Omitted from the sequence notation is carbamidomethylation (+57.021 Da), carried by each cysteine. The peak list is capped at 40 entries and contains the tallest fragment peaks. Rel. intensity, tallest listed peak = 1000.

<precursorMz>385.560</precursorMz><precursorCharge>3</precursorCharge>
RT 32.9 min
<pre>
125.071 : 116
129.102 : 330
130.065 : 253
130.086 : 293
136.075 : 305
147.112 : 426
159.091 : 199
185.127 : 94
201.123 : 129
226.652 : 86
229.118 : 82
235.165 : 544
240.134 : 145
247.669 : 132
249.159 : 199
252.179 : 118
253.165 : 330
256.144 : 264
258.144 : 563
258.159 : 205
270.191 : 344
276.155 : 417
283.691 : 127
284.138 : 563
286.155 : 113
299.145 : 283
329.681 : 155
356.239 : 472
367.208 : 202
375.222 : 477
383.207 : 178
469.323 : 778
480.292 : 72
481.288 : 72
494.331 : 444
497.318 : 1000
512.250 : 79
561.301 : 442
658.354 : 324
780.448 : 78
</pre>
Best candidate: IRNLPWVEK [0.99]
Calculated mass: 1153.6608 Da
From protein: Replication factor C subunit 5 (RFC5, P40937)
Position in protein: 17-25
Fragment assignments: {"129.102": "y1-H2O", "130.086": "y1-NH3", "147.112": "y1", "159.091": "immonium W", "201.123": "internal VE-CO", "229.118": "internal VE", "249.159": "b4++", "252.179": "b2-H2O", "253.165": "b2-NH3", "256.144": "internal PW-CO", "258.144": "y2-H2O", "258.159": "internal WV-CO", "270.191": "b2", "276.155": "y2", "284.138": "internal PW", "286.155": "internal WV", "329.681": "y5++", "356.239": "a3", "367.208": "b3-NH3", "375.222": "y3", "383.207": "internal PWV", "469.323": "a4", "480.292": "b4-NH3", "481.288": "internal RNLP", "497.318": "b4", "512.250": "internal PWVE", "561.301": "y4", "658.354": "y5", "780.448": "b6"}

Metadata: Organism of origin: Homo sapiens. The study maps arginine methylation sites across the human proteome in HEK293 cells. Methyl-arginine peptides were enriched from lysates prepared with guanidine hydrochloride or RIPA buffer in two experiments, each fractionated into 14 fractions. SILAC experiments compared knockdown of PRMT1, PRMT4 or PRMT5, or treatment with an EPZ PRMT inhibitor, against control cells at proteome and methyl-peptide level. The protein sample was treated with trypsin for digestion. These are HCD spectra.